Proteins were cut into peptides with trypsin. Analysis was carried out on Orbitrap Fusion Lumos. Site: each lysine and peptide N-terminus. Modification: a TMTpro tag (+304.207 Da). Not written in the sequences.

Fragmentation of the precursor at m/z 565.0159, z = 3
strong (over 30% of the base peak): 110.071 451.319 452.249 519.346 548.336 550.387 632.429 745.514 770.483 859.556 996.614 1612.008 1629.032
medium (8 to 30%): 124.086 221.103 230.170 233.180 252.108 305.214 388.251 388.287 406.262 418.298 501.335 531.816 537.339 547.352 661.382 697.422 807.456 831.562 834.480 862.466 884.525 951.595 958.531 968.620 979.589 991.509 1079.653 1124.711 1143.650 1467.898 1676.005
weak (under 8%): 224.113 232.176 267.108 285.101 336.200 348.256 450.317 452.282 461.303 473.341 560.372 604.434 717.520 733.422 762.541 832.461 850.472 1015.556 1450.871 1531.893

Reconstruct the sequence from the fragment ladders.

A neutral mass of 1692.026 Da follows from the precursor at m/z 565.0159 with charge 3+.

y ladder from the C-terminus, baseline water + proton = 19.018:
y1 451.319: +432.301 = K(+304.21)
y2 550.387: +99.068 = V
y3 697.422: +147.035 = M(+15.99)
y4 834.480: +137.058 = H
From the last y ion to the whole peptide (MH+): 858.55 = a gap (residues unknown)

Series: b; read from: N-terminus; start: a proton (1.007):
b1 406.262: +405.255 = T with the terminal +304.21
b2 519.346: +113.084 = L/I
b3 632.429: +113.083 = L/I
b4 745.514: +113.085 = L/I
b5 859.556: +114.042 = N
b6 996.614: +137.058 = H
b7 1143.650: +147.036 = M(+15.99)
Beyond the last b ion, up to the whole peptide (MH+, less water): 531.37 = a gap that could be K(+304.21) + V

The matched peptide is TLLLNHM[Oxidation]VK, calculated mass 1692.025 Da. The mass differences alone cannot distinguish L from I.

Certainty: confident, 99%
Ions assigned:
| m/z | ion |
|---|---|
| 110.071 | imm. H |
| 451.319 | y1 |
| 859.556 | b5 |
| 632.429 | b3 |
| 550.387 | y2 |
| 745.514 | b4 |
| 519.346 | b2 |
| 996.614 | b6 |
| 770.483 | y4-CH4SO |
| 305.214 | intact tag |
| 697.422 | y3 |
| 834.480 | y4 |
| 1143.650 | b7 |
| 501.335 | b2-H2O |
| 406.262 | b1 |
| 884.525 | y5-CH4SO |
| 979.589 | b6-NH3 |
| 831.562 | a5 |
| 968.620 | a6 |
| 1079.653 | b7-CH4SO |
| 252.108 | NH internal |
| 224.113 | NH-CO internal |
| 285.101 | HM[Oxidation] internal |
| 604.434 | a3 |
| 717.520 | a4 |